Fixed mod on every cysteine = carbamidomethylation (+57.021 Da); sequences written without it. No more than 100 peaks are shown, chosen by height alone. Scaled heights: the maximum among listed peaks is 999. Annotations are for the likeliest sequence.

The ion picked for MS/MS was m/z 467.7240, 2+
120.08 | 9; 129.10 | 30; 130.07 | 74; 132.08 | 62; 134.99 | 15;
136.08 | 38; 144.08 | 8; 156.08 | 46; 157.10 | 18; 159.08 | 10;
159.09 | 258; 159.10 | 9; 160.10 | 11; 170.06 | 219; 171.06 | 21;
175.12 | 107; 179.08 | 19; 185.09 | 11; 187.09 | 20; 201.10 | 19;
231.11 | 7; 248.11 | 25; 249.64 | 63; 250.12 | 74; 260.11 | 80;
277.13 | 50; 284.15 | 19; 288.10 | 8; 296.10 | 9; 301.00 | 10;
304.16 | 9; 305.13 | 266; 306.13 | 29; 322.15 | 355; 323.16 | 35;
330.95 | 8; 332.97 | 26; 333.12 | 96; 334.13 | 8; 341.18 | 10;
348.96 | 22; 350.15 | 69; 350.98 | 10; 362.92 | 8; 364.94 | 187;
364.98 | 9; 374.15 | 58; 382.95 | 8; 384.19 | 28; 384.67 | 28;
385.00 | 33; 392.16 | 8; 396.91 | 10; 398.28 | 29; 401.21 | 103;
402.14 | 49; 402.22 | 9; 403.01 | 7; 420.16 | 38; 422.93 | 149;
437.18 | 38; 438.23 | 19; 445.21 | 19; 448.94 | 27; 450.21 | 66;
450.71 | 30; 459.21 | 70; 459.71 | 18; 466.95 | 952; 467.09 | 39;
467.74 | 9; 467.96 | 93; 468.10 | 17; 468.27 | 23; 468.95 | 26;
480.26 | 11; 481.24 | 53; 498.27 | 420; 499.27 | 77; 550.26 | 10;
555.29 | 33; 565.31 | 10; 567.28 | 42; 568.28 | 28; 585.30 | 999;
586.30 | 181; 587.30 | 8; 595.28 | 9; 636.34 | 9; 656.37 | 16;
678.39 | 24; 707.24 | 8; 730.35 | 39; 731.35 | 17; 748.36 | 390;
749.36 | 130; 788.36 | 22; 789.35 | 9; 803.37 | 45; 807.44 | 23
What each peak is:
175.12 → y1
304.16 → y2
401.21 → y3
498.27 → y4
249.64 → y4++
585.30 → y5
748.36 → y6
350.15 → b2
437.18 → b3
384.19 → y3-NH3
480.26 → y4-H2O
481.24 → y4-NH3
567.28 → y5-H2O
568.28 → y5-NH3
284.15 → y5-H2O++
730.35 → y6-H2O
322.15 → a2
459.21 → precursor-NH3++
157.10 → int(SP-CO)
185.09 → int(SP)
136.08 → Y immonium
159.09 → W immonium
160.10 → W immonium M+1
323.16 → a2 M+1
402.22 → y3 M+1
459.71 → precursor-NH3++ M+1
499.27 → y4 M+1
586.30 → y5 M+1
587.30 → y5 M+2
731.35 → y6-H2O M+1
749.36 → y6 M+1
ID: WYSPPER
Reliability: 0.99
Molecular formula: C44H59N11O12; Calculated mass: 933.4345 Da; Precursor error: -1.1 ppm; Intensity explained: 51%; Cleavages seen: 6 of 6; Source protein: Claudin domain-containing protein 1 (CLDND1, Q9NY35); Location: 90-96; Taxon: Homo sapiens; Measured neutral mass: 933.433 Da; Stretches of unproven order: none

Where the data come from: The sample comes from Homo sapiens. Fragmentation method: HCD.